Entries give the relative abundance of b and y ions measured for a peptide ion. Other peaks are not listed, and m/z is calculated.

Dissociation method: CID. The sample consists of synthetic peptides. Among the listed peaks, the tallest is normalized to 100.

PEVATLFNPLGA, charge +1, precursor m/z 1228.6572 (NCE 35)
357.213 4 y4
397.208 7 b4
471.256 8 y5
498.256 6 b5
611.340 28 b6
618.325 13 y6
731.409 10 y7
758.408 32 b7
832.456 26 y8
872.451 92 b8
903.493 13 y9
969.504 17 b9
1002.562 13 y10
1082.588 48 b10
1131.604 4 y11
1139.609 100 b11

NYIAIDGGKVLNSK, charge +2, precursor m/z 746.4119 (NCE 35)
234.145 6 y2
278.114 20 b2
348.188 12 y3
373.232 9 y7 2+
391.198 66 b3
401.743 2 y8 2+
459.256 5 y9 2+
461.272 14 y4
462.235 41 b4
515.798 4 y10 2+
516.280 4 b10 2+
551.317 20 y11 2+
560.340 19 y5
575.319 13 b5
607.859 65 y12 2+
629.843 2 b12 2+
673.359 6 b13 2+
688.435 6 y6
689.390 17 y13 2+
690.346 18 b6
802.478 84 y8
804.389 4 b8
917.505 96 y9
932.484 6 b9
1030.589 61 y10
1031.552 34 b10
1101.626 100 y11
1144.636 14 b11
1214.710 22 y12
1258.679 10 b12
1345.711 4 b13
1377.774 1 y13

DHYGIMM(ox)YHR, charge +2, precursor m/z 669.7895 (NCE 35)
253.093 34 b2
293.635 1 b5 2+
312.178 5 y2
359.155 1 b6 2+
377.162 1 y5 2+
416.156 30 b3
432.673 1 b7 2+
462.215 3 y7 2+
473.178 8 b4
475.241 8 y3
514.204 1 b8 2+
543.747 15 y8 2+
582.734 7 b9 2+
586.262 20 b5
612.276 100 y9 2+
622.277 11 y4
717.302 7 b6
753.317 35 y5
864.338 7 b7
866.401 11 y6
923.423 66 y7
1027.401 7 b8
1086.486 60 y8
1164.460 14 b9
1223.545 1 y9

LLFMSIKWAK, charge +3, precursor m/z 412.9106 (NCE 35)
147.113 1 y1
202.618 1 y3 2+
218.150 1 y2
227.175 7 b2
266.666 1 y4 2+
323.208 1 y5 2+
366.724 1 y6 2+
374.244 1 b3
404.229 1 y3
417.251 1 b7 2+
432.244 2 y7 2+
505.778 100 y8 2+
510.291 1 b8 2+
532.324 1 y4
545.810 1 b9 2+
562.320 11 y9 2+
592.316 1 b5
645.408 1 y5
705.400 1 b6
732.440 1 y6
833.495 1 b7
863.481 1 y7
1019.575 1 b8

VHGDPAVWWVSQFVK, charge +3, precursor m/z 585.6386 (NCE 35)
197.128 1 y3 2+
237.135 1 b2
246.181 2 y2
261.158 1 y4 2+
289.140 1 b6 2+
294.156 1 b3
338.674 2 b7 2+
354.208 1 y6 2+
393.250 5 y3
409.183 1 b4
431.714 12 b8 2+
447.248 10 y7 2+
506.236 1 b5
521.308 7 y4
524.754 18 b9 2+
540.287 25 y8 2+
574.288 21 b10 2+
577.273 5 b6
608.340 24 y5
617.804 8 b11 2+
625.340 1 y10 2+
673.866 1 y11 2+
676.341 19 b7
681.833 2 b12 2+
707.409 22 y6
731.380 1 y12 2+
755.367 16 b13 2+
759.891 1 y13 2+
804.902 100 b14 2+
862.421 12 b8
893.488 11 y7
1048.500 2 b9
1079.567 2 y8
1147.568 1 b10
1178.636 1 y9
1234.600 1 b11
1362.659 1 b12
1509.727 1 b13